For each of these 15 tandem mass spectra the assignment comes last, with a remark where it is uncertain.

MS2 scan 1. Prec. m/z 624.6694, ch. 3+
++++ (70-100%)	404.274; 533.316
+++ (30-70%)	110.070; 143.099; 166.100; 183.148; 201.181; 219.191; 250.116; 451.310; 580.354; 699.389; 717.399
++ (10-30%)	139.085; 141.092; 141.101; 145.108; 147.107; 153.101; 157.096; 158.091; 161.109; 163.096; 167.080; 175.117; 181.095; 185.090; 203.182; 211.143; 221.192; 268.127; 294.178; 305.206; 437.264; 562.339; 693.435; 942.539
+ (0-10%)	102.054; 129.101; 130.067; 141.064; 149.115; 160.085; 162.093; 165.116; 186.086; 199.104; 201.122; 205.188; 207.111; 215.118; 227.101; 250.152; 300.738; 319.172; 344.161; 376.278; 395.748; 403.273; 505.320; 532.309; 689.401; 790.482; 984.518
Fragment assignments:
| m/z | ion |
|---|---|
| 451.310 | y1 |
| 580.354 | y2 |
| 693.435 | y3 |
| 790.482 | y4 |
| 395.748 | y4^2+ |
| 404.274 | b1 |
| 533.316 | b2 |
| 717.399 | b4 |
| 562.339 | y2-H2O |
| 437.264 | y5-H3PO4^2+ |
| 699.389 | b4-H2O |
| 984.518 | b7-H3PO4 |
| 376.278 | a1 |
| 505.320 | a2 |
| 689.401 | a4 |
| 102.054 | immonium E |
| 305.206 | cleaved tag |
Best match: [iTRAQ8plex]-VEPSPST[Phospho]PLEK[iTRAQ8plex] [very likely, 85%]; alternatively [iTRAQ8plex]-VEPSPS[Phospho]TPLEK[iTRAQ8plex] [long shot, 10%]
These differ only in where the modification sits.
Intensity explained: 40% | Backbone bonds with an ion: 7 of 10 | Organism: Drosophila melanogaster | Residues the ladder does not order: P3-S4, P5-T7

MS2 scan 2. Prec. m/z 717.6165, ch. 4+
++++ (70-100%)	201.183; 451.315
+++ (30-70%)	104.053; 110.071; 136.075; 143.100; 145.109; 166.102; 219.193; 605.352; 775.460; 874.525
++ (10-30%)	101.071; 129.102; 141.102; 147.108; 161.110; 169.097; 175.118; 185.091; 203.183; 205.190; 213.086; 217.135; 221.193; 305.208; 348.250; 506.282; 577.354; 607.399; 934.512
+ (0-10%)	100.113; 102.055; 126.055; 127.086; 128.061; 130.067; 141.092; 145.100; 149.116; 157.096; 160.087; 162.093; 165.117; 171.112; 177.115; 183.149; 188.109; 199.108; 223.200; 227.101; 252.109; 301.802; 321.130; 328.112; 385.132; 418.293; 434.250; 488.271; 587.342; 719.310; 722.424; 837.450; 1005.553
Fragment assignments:
| m/z | ion |
|---|---|
| 451.315 | y1 |
| 607.399 | y3 |
| 506.282 | b3 |
| 605.352 | b4 |
| 775.460 | b6 |
| 874.525 | b7 |
| 1005.553 | b8 |
| 488.271 | b3-H2O |
| 587.342 | b4-H2O |
| 577.354 | a4 |
| 102.055 | immonium E |
| 104.053 | immonium M |
| 110.071 | immonium H |
| 305.208 | cleaved tag |
Best match: [iTRAQ8plex]-GGSVIGVMITAS[Phospho]HNPEPDNGVK[iTRAQ8plex] [toss-up, 45%]; alternatively [iTRAQ8plex]-GGSVIGVMIT[Phospho]ASHNPEPDNGVK[iTRAQ8plex] [toss-up, 45%]
These differ only in where the modification sits.
Organism: Drosophila melanogaster

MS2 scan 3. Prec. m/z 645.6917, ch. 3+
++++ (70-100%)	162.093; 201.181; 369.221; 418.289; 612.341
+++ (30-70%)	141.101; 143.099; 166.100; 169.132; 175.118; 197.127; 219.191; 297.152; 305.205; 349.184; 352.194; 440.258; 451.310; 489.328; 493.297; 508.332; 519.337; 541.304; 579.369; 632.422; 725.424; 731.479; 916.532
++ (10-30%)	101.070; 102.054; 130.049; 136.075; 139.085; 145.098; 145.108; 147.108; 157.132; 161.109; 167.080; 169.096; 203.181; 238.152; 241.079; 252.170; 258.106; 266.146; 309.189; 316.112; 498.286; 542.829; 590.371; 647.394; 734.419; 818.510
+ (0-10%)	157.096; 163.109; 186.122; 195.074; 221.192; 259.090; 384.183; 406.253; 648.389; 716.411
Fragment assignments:
| m/z | ion |
|---|---|
| 175.118 | y1 |
| 369.221 | y3 |
| 440.258 | y4 |
| 541.304 | y5 |
| 612.341 | y6 |
| 725.424 | y7 |
| 418.289 | b1 |
| 489.328 | b2 |
| 590.371 | b3 |
| 647.394 | b4 |
| 734.419 | b5 |
| 352.194 | y3-NH3 |
| 716.411 | b5-H2O |
| 916.532 | b7-H3PO4 |
| 266.146 | internal APP |
Best match: [iTRAQ8plex]-IATGSLS[Phospho]PVLATAPPR [very likely, 95%]; alternatively [iTRAQ8plex]-IATGS[Phospho]LSPVLATAPPR [long shot, 5%]
These differ only in where the modification sits.
Intensity explained: 33% | Backbone bonds with an ion: 11 of 15 | Organism: Drosophila melanogaster | Residues the ladder does not order: L6-V9

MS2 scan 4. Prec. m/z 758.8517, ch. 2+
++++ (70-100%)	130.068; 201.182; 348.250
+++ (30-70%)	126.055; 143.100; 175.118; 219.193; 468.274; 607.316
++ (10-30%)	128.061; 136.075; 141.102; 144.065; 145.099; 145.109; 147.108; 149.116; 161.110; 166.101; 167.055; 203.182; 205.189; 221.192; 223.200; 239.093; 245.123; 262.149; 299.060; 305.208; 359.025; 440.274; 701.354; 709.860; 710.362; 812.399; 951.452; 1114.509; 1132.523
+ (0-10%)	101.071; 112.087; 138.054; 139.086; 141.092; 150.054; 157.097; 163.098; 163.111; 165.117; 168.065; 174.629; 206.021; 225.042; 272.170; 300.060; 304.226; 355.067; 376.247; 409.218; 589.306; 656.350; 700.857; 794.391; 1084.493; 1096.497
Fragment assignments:
| m/z | ion |
|---|---|
| 175.118 | y1 |
| 262.149 | y2 |
| 409.218 | y3 |
| 607.316 | y5 |
| 468.274 | b1 |
| 656.350 | b3 |
| 245.123 | y2-NH3 |
| 589.306 | y5-H2O |
| 951.452 | y9-H3PO4 |
| 812.399 | b5-H3PO4 |
| 440.274 | a1 |
| 709.860 | precursor-H3PO4^2+ |
| 112.087 | immonium R-NH3 |
| 136.075 | immonium Y |
| 710.362 | precursor-H3PO4^2+ isotope |
Best match: [iTRAQ8plex]-YTSSS[Phospho]PTFSR [very likely, 85%]; alternatively [iTRAQ8plex]-YTSS[Phospho]SPTFSR [long shot, 10%]
These differ only in where the modification sits.
Intensity explained: 25% | Backbone bonds with an ion: 6 of 9 | Residues the ladder does not order: T2-S3, S4-S5, P6-T7

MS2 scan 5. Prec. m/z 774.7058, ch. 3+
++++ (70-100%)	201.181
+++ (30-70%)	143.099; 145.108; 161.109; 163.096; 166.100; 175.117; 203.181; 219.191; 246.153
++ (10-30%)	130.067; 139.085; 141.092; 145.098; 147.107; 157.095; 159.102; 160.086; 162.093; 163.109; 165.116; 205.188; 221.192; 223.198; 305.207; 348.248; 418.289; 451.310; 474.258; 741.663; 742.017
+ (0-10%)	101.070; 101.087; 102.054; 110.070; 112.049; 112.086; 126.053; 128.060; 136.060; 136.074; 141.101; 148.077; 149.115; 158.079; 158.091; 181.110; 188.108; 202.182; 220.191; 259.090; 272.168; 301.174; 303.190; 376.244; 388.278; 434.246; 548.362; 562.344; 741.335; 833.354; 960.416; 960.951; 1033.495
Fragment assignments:
| m/z | ion |
|---|---|
| 175.117 | y1 |
| 246.153 | y2 |
| 474.258 | y4 |
| 833.354 | y7 |
| 418.289 | b1 |
| 158.091 | y1-NH3 |
| 101.070 | immonium Q |
| 102.054 | immonium E |
| 112.086 | immonium R-NH3 |
| 305.207 | cleaved tag |
Best match: [iTRAQ8plex]-LK[iTRAQ8plex]NQDS[Phospho]DDEDVEAR [very likely, 90%]
Intensity explained: 16% | Backbone bonds with an ion: 5 of 13 | Organism: Drosophila melanogaster | Residues the ladder does not order: K2-D7, D8-D10, V11-E12

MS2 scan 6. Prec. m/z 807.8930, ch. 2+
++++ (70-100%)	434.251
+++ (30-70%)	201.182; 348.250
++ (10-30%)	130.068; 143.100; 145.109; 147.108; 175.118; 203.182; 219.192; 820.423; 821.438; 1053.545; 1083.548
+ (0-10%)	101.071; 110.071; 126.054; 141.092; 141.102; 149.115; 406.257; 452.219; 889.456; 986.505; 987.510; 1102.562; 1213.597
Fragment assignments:
| m/z | ion |
|---|---|
| 175.118 | y1 |
| 452.219 | y4 |
| 820.423 | y8 |
| 434.251 | b1 |
| 889.456 | y9-H3PO4 |
| 986.505 | y10-H3PO4 |
| 1083.548 | y11-H3PO4 |
| 406.257 | a1 |
| 987.510 | y10-H3PO4 isotope |
Best match: [iTRAQ8plex]-EPPS[Phospho]PLSAGGYR [near certain, 98%]
Intensity explained: 43% | Backbone bonds with an ion: 4 of 11 | Organism: Drosophila melanogaster | Residues the ladder does not order: P2-S4, P5-A8, G9-Y11

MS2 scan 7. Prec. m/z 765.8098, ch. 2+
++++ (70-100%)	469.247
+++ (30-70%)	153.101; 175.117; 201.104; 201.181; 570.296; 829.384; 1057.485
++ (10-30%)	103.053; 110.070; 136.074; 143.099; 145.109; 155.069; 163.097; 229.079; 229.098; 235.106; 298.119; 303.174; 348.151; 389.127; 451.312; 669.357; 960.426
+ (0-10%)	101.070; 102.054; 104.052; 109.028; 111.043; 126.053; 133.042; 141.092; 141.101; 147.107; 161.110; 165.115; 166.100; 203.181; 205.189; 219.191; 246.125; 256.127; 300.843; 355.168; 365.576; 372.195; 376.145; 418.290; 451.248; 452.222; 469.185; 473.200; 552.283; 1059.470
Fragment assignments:
| m/z | ion |
|---|---|
| 175.117 | y1 |
| 303.174 | y2 |
| 229.079 | b2 |
| 376.145 | b3 |
| 473.200 | b4 |
| 372.195 | y3-H3PO4 |
| 469.247 | y4-H3PO4 |
| 570.296 | y5-H3PO4 |
| 669.357 | y6-H3PO4 |
| 829.384 | y7-H3PO4 |
| 960.426 | y8-H3PO4 |
| 1057.485 | y9-H3PO4 |
| 348.151 | a3 |
| 201.104 | internal PM-CO |
| 229.098 | internal PM |
| 389.127 | internal PMC[Carbamidomethyl] |
| 101.070 | immonium Q |
| 104.052 | immonium M |
| 133.042 | immonium C(cam) |
Best match: [Acetyl]-ADFPMC[Carbamidomethyl]VTPS[Phospho]QR [near certain, 98%]
Intensity explained: 56% | Backbone bonds with an ion: 5 of 11 | Organism: Drosophila melanogaster | Residues the ladder does not order: A1-D2, M5-S10

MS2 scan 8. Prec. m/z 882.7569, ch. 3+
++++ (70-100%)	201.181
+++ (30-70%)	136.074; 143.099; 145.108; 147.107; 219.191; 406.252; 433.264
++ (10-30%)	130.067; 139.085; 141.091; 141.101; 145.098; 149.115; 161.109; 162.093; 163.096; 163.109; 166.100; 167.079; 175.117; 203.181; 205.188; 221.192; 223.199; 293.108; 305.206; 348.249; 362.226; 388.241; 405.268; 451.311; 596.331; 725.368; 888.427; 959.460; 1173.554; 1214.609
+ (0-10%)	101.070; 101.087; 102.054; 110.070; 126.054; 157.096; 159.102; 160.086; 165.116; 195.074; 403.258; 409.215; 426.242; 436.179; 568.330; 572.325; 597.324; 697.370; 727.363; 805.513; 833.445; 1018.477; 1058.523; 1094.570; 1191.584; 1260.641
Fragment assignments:
| m/z | ion |
|---|---|
| 451.311 | y1 |
| 805.513 | y4 |
| 403.258 | y4^2+ |
| 433.264 | b1 |
| 596.331 | b2 |
| 725.368 | b3 |
| 888.427 | b4 |
| 959.460 | b5 |
| 1058.523 | b6 |
| 1173.554 | b7 |
| 405.268 | a1 |
| 568.330 | a2 |
| 697.370 | a3 |
| 101.070 | immonium Q |
| 102.054 | immonium E |
| 136.074 | immonium Y |
| 305.206 | cleaved tag |
Best match: [iTRAQ8plex]-QYEYAVDNDGNTS[Phospho]PTRK[iTRAQ8plex] [very likely, 85%]; alternatively [iTRAQ8plex]-QYEYAVDNDGNT[Phospho]SPTRK[iTRAQ8plex] [long shot, 15%]
These differ only in where the modification sits.
Intensity explained: 26% | Backbone bonds with an ion: 9 of 16 | Organism: Drosophila melanogaster | Residues the ladder does not order: N8-S13, P14-R16

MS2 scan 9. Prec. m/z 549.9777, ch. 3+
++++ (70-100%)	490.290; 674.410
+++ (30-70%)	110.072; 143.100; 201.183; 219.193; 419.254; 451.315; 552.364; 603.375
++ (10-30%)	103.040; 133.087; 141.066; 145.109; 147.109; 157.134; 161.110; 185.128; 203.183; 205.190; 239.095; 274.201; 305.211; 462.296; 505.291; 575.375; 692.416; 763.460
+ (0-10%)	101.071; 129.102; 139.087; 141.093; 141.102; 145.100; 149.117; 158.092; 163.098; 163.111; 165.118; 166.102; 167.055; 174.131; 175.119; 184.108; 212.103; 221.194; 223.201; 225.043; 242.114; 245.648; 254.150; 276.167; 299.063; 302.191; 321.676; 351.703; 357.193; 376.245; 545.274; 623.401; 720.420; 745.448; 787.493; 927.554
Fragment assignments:
| m/z | ion |
|---|---|
| 451.315 | y1 |
| 552.364 | y2 |
| 623.401 | y3 |
| 419.254 | b1 |
| 490.290 | b2 |
| 603.375 | b3 |
| 674.410 | b4 |
| 787.493 | b5 |
| 692.416 | y4-H3PO4 |
| 763.460 | y5-H3PO4 |
| 927.554 | b7-H3PO4 |
| 462.296 | a2 |
| 575.375 | a3 |
| 157.134 | internal AI-CO |
| 185.128 | internal AI |
| 305.211 | cleaved tag |
Best match: [iTRAQ8plex]-NAIAIAS[Phospho]ATK[iTRAQ8plex] [near certain, 99%]
Intensity explained: 47% | Backbone bonds with an ion: 8 of 9 | Residues the ladder does not order: A6-S7

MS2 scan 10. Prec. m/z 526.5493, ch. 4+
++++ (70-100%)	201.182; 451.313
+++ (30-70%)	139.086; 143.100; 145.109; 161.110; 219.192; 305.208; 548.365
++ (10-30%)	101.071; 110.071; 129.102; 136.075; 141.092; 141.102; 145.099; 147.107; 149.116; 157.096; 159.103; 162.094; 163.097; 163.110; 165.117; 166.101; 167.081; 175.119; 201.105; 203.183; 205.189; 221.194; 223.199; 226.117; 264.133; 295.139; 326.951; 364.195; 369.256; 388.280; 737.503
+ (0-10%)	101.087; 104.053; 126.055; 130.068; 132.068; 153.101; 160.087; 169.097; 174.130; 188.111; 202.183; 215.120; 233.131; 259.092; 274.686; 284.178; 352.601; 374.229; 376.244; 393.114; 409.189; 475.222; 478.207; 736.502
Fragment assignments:
| m/z | ion |
|---|---|
| 451.313 | y1 |
| 548.365 | y2 |
| 274.686 | y2^2+ |
| 737.503 | b1 |
| 369.256 | b1^2+ |
| 101.071 | immonium Q |
| 104.053 | immonium M |
| 305.208 | cleaved tag |
Best match: [iTRAQ8plex]-K[iTRAQ8plex]PQS[Phospho]PPMTPK[iTRAQ8plex] [likely, 75%]; alternatively [iTRAQ8plex]-K[iTRAQ8plex]PQSPPMT[Phospho]PK[iTRAQ8plex] [long shot, 10%]
These differ only in where the modification sits.
Organism: Drosophila melanogaster

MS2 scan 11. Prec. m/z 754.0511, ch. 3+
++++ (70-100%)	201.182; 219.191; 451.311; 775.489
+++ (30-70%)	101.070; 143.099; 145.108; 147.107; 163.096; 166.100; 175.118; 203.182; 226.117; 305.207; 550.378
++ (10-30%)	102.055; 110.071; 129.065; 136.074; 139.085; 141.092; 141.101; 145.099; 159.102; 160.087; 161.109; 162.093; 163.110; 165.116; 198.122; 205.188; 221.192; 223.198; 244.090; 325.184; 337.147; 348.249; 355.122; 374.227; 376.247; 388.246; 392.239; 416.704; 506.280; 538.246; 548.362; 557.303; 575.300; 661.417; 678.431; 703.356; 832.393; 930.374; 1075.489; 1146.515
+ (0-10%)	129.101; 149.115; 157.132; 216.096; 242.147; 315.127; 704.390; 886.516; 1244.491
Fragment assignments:
| m/z | ion |
|---|---|
| 451.311 | y1 |
| 550.378 | y2 |
| 678.431 | y3 |
| 775.489 | y4 |
| 388.246 | y4^2+ |
| 392.239 | b1 |
| 506.280 | b2 |
| 930.374 | b5 |
| 1244.491 | b8 |
| 886.516 | y5-NH3 |
| 575.300 | b3-H3PO4 |
| 703.356 | b4-H3PO4 |
| 832.393 | b5-H3PO4 |
| 1075.489 | b7-H3PO4 |
| 1146.515 | b8-H3PO4 |
| 315.127 | internal QDA |
| 325.184 | internal PQV |
| 101.070 | immonium Q |
| 102.055 | immonium E |
| 305.207 | cleaved tag |
Best match: [iTRAQ8plex]-SNS[Phospho]QEQDALQPQVK[iTRAQ8plex] [near certain, 99%]
Intensity explained: 33% | Backbone bonds with an ion: 8 of 13 | Organism: Drosophila melanogaster | Residues the ladder does not order: S3-E5, Q6-A8, L9-Q10

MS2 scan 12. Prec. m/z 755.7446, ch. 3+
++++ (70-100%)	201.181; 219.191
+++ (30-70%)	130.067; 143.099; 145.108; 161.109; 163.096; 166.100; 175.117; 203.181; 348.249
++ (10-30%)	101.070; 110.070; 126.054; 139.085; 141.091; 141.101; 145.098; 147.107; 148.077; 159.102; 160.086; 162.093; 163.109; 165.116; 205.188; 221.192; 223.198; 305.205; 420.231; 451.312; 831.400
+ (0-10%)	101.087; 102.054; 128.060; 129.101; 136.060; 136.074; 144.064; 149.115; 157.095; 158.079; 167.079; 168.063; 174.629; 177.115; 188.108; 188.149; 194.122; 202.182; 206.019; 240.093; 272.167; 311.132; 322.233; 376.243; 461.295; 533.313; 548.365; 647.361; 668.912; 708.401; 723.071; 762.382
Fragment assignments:
| m/z | ion |
|---|---|
| 451.312 | y1 |
| 708.401 | y3 |
| 668.912 | y6^2+ |
| 420.231 | b1 |
| 533.313 | b2 |
| 647.361 | b3 |
| 762.382 | b4 |
| 831.400 | b5-H3PO4 |
| 723.071 | precursor-H3PO4^3+ |
| 101.070 | immonium Q |
| 102.054 | immonium E |
| 305.205 | cleaved tag |
Best match: [iTRAQ8plex]-DLNDS[Phospho]PK[iTRAQ8plex]VEQK[iTRAQ8plex] [very likely, 90%]
Intensity explained: 14% | Backbone bonds with an ion: 7 of 10 | Organism: Drosophila melanogaster | Residues the ladder does not order: P6-V8, E9-Q10

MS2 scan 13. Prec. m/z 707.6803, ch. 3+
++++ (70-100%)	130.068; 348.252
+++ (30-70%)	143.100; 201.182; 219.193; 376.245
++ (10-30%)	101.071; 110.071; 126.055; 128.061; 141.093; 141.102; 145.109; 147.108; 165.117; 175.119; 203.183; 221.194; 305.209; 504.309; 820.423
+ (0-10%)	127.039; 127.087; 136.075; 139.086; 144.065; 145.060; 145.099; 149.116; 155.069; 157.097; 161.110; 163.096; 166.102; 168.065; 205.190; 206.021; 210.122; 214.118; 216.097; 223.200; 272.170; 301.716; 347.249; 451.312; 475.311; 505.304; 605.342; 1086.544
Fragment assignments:
| m/z | ion |
|---|---|
| 175.119 | y1 |
| 605.342 | y5 |
| 820.423 | y7 |
| 376.245 | b1 |
| 504.309 | b2 |
| 348.252 | a1 |
| 101.071 | immonium Q |
| 136.075 | immonium Y |
Best match: [iTRAQ8plex]-AQS[Phospho]SVGSSNVNTGPLYR [long shot, 35%]; alternatively [iTRAQ8plex]-AQSS[Phospho]VGSSNVNTGPLYR [long shot, 30%]; alternatively [iTRAQ8plex]-AQSSVGS[Phospho]SNVNTGPLYR [long shot, 10%]; alternatively [iTRAQ8plex]-AQSSVGSS[Phospho]NVNTGPLYR [long shot, 10%]
These differ only in where the modification sits.
Organism: Drosophila melanogaster

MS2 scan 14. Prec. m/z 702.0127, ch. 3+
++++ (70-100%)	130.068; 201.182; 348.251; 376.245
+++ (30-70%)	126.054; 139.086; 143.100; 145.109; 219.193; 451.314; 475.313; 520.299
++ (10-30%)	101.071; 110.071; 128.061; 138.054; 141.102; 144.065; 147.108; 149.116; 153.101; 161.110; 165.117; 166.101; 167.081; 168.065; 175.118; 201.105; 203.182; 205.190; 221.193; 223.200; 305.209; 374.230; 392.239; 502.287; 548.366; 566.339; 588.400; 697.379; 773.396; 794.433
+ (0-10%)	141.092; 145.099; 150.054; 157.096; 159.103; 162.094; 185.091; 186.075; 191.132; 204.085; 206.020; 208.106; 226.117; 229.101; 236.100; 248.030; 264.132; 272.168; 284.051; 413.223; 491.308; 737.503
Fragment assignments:
| m/z | ion |
|---|---|
| 451.314 | y1 |
| 566.339 | y2 |
| 697.379 | y3 |
| 794.433 | y4 |
| 392.239 | b1 |
| 520.299 | b2 |
| 502.287 | b2-H2O |
| 773.396 | b5-H3PO4 |
| 101.071 | immonium Q |
| 305.209 | cleaved tag |
Best match: [iTRAQ8plex]-SQPSS[Phospho]PPTGSPMDK[iTRAQ8plex] [toss-up, 60%]; alternatively [iTRAQ8plex]-SQPS[Phospho]SPPTGSPMDK[iTRAQ8plex] [long shot, 15%]; alternatively [iTRAQ8plex]-SQPSSPPTGS[Phospho]PMDK[iTRAQ8plex] [long shot, 10%]
These differ only in where the modification sits.
Organism: Drosophila melanogaster

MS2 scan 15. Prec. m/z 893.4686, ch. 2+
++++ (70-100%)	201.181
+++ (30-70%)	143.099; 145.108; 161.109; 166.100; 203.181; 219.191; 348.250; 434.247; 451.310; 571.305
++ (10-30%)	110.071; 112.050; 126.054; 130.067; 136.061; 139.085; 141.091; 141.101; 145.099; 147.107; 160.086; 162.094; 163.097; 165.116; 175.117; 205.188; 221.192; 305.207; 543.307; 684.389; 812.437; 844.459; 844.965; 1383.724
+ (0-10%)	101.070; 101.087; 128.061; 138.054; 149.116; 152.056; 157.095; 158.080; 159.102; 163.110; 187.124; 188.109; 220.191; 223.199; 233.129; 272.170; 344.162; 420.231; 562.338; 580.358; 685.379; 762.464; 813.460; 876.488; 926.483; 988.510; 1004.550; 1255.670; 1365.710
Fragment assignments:
| m/z | ion |
|---|---|
| 451.310 | y1 |
| 580.358 | y2 |
| 434.247 | b1 |
| 571.305 | b2 |
| 684.389 | b3 |
| 812.437 | b4 |
| 926.483 | b5 |
| 562.338 | y2-H2O |
| 762.464 | y4-H3PO4 |
| 876.488 | y5-H3PO4 |
| 1004.550 | y6-H3PO4 |
| 543.307 | a2 |
| 844.459 | precursor-H3PO4^2+ |
| 101.070 | immonium Q |
| 110.071 | immonium H |
| 305.207 | cleaved tag |
| 844.965 | precursor-H3PO4^2+ isotope |
Best match: [iTRAQ8plex]-EHIQNS[Phospho]LEK[iTRAQ8plex] [near certain, 99%]
Intensity explained: 28% | Backbone bonds with an ion: 7 of 8 | Organism: Drosophila melanogaster | Residues the ladder does not order: S6-L7

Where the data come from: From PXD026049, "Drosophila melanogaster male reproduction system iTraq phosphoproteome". The sample is from Drosophila melanogaster. Sample details: material: male reproductive system (testis, accessory gland, ejaculatory duct, ejaculatory bulb); extract: TiO2 phosphopeptide enrichment; mixed conditions: Wolbachia wMel-infected and uninfected males, 3 replicates each. Enzyme: trypsin. Note that the data were acquired on Q Exactive HF with HCD fragmentation.